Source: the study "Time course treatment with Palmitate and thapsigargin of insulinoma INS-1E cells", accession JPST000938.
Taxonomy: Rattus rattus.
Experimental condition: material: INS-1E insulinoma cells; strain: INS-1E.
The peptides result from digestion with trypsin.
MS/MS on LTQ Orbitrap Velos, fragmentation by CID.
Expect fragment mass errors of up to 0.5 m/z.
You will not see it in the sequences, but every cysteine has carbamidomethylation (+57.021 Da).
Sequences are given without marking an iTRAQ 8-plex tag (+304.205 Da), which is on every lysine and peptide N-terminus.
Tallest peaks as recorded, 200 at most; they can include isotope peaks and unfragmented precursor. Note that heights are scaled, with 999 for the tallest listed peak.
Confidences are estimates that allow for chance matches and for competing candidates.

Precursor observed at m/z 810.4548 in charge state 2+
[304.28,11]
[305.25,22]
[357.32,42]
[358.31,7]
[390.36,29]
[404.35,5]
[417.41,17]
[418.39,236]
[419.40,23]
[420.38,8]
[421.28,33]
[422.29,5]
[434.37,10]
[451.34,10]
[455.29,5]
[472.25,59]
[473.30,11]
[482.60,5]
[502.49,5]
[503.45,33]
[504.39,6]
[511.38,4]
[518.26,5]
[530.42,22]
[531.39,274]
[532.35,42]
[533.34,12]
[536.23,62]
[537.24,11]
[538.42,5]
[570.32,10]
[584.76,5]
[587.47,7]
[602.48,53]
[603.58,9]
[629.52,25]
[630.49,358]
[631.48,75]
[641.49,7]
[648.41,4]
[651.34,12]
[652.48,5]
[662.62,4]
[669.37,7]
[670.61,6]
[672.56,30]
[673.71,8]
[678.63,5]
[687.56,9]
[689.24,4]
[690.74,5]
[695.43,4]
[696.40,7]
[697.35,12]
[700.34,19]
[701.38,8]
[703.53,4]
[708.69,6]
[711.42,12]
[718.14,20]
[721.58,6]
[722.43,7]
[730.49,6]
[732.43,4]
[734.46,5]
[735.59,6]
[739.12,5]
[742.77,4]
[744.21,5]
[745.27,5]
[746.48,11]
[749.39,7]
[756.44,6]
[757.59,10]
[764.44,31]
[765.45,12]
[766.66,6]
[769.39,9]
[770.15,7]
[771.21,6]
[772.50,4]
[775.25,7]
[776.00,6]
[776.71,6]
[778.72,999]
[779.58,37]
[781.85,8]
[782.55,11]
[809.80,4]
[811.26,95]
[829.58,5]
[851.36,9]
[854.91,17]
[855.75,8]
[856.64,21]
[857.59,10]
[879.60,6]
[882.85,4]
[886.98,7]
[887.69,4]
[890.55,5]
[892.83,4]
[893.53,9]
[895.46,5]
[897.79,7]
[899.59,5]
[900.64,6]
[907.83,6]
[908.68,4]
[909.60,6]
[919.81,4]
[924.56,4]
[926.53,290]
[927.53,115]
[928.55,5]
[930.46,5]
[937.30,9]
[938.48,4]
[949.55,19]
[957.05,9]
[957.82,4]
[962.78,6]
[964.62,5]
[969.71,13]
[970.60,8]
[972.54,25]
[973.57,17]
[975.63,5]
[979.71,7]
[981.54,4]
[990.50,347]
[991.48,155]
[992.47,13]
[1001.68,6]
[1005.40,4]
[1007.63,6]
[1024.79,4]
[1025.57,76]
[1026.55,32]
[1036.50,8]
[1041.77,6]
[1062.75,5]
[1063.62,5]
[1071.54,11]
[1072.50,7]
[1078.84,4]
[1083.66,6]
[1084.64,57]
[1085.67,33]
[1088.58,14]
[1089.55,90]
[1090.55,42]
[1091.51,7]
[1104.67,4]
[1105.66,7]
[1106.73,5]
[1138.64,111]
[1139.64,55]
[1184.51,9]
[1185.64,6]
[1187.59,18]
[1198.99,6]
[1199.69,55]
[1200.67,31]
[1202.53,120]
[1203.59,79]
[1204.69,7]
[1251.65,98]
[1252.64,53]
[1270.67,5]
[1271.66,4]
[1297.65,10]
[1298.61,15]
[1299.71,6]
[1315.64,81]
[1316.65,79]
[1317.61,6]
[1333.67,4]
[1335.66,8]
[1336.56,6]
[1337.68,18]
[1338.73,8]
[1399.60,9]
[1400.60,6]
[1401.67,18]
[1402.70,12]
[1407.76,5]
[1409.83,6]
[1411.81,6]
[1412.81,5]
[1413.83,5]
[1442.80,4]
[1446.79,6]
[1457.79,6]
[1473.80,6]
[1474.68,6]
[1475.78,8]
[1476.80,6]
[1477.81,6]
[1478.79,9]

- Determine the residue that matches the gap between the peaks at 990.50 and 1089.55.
  That is a gap of 99.05, so it matches valine (V) (residue mass 99.07).

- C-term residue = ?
  The residue is arginine (R).

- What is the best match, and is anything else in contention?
  LLVPEIDDVM[Oxidation]R
Reliability: 0.99
Also possible: nothing close

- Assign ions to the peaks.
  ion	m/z
y2-NH3	305.25
a1	390.36
b1	418.39
b1 isotope	419.40
y3	421.28
y3 isotope	422.29
a2	503.45
b2	531.39
b2 isotope	532.35
y4	536.23
y4 isotope	537.24
a3	602.48
b3	630.49
b3 isotope	631.48
y6	764.44
y6 isotope	765.45
b5	856.64
b5 isotope	857.59
y8-H2O	972.54
y8-H2O isotope	973.57
y8	990.50
y8 isotope	991.48
b7	1084.64
b7 isotope	1085.67
y9	1089.55
y9 isotope	1090.55
b8	1199.69
b8 isotope	1200.67
y10	1202.53
y10 isotope	1203.59

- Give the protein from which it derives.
  UTP20 small subunit processome component (Utp20, F1LXT3, Rattus norvegicus), residues 2243 to 2253.

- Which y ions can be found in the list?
  y3, y4, y6, y8, y9 and y10.

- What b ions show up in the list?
  b1, b2, b3, b5, b7 and b8.